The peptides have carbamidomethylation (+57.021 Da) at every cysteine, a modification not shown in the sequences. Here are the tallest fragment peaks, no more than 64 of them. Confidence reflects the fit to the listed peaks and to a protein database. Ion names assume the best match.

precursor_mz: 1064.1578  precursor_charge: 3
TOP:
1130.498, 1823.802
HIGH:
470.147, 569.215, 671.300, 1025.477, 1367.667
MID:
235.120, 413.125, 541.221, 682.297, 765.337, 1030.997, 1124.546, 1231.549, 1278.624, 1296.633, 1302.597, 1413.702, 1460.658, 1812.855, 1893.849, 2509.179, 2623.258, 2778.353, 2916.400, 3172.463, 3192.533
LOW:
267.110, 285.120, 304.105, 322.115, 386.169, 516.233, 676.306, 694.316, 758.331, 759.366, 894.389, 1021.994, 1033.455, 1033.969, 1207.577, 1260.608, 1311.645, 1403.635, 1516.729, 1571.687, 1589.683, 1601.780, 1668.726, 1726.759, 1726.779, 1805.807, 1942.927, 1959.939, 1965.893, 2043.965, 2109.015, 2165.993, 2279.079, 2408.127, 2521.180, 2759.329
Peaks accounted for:
285.120 → y2 +EH
386.169 → y3 +T
671.300 → y6 +PST
758.331 → y7 +S
1033.455 → y10 +SST
1130.498 → y11 +P
1231.549 → y12 +T
1302.597 → y13 +A
1403.635 → y14 +T
1460.658 → y15 +G
1589.683 → y16 +E
1726.759 → y17 +H
1823.802 → y18 +P
1965.893 → y20 +AA
1033.969 → y21++ +T
2165.993 → y22 +V
2279.079 → y23 +L
2408.127 → y24 +E
2509.179 → y25 +T
1311.645 → y26++ +L
2778.353 → y28 +GV
413.125 → b3 +DCH
470.147 → b4 +G
569.215 → b5 +V
682.297 → b6 +L
1025.477 → b9 +TEL
1124.546 → b10 +V
1296.633 → b12 +TA
1367.667 → b13 +A
1601.780 → b15 +PH
1959.939 → b19
1030.997 → b20++ +T
267.110 → y2-H2O
1571.687 → y16-H2O
1805.807 → y18-H2O
765.337 → b7-H2O
894.389 → b8-H2O
1207.577 → b11-H2O
1278.624 → b12-H2O
1021.994 → b20-H2O++
541.221 → a5
235.120 → int. PH
516.233 → int. PSTTE
Hits:
1. DCHGVLTELVTAAPHEGTATPSSTSPSTTEH (99%)
Modified residues: only the fixed ones
Elemental formula: C132H208N38O52S
Monoisotopic mass: 3189.4521 Da
Matched intensity: 79%
Backbone bonds with an ion: 23 of 30
Organism: Streptomyces rimosus

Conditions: The biological source of the sample is Streptomyces rimosus subsp. rimosus. Recorded for this sample: material: cells. Enzyme used for proteolysis: trypsin. Note that the instrument was Q Exactive HF. The software merged each recognised isotope cluster into one peak at charge 1.